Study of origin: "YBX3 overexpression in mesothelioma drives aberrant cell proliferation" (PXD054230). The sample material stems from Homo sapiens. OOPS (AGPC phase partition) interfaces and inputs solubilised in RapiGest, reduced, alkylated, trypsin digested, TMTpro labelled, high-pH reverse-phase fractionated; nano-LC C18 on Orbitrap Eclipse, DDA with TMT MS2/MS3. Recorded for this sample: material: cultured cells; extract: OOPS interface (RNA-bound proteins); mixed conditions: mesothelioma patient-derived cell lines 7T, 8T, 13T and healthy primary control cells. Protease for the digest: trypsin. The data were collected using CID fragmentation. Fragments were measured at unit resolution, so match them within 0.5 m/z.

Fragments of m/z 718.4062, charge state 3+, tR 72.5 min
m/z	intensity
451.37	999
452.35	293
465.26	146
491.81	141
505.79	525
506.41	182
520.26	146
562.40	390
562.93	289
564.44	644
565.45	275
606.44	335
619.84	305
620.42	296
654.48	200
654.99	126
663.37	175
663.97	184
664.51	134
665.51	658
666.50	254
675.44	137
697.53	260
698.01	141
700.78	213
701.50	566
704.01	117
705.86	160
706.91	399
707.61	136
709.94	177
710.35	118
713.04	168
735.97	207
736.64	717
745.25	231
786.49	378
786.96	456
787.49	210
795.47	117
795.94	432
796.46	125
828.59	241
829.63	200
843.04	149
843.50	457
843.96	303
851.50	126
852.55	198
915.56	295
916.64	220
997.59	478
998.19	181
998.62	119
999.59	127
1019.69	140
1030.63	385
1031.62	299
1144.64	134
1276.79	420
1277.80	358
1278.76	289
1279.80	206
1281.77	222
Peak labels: 451.37 [y1]; 452.35 [y1 iso1]; 505.79 [b7^2+]; 562.40 [b8^2+]; 564.44 [y2]; 565.45 [y2 iso1]; 606.44 [b3]; 619.84 [b9^2+]; 654.48 [b10-H2O^2+]; 663.37 [b10^2+]; 665.51 [y3]; 666.50 [y3 iso1]; 701.50 [b4-H2O]; 735.97 [b11-H2O^2+]; 745.25 [b11^2+]; 786.49 [b12-H2O^2+]; 795.47 [b12^2+]; 828.59 [y4]; 843.04 [b13-H2O^2+]; 915.56 [y5]; 916.64 [y5 iso1]; 1030.63 [y6]; 1031.62 [y6 iso1]
Possible peptides:
1. [+304.2071]-EATIPGHLN[+0.9840]SYTIK[+304.2071]: strong, 95%
Modifications: a TMTpro tag on the N-terminus, deamidation on N9 and a TMTpro tag on K14 | Elemental formula: C85[13C]14H159N19[15N]4O29 | Calculated monoisotopic mass: 2152.2025 Da | Mass error: -2.7 ppm | Cleavages seen: 8 of 13 | Protein's organism: Homo sapiens | Precursor neutral mass: 2152.197 Da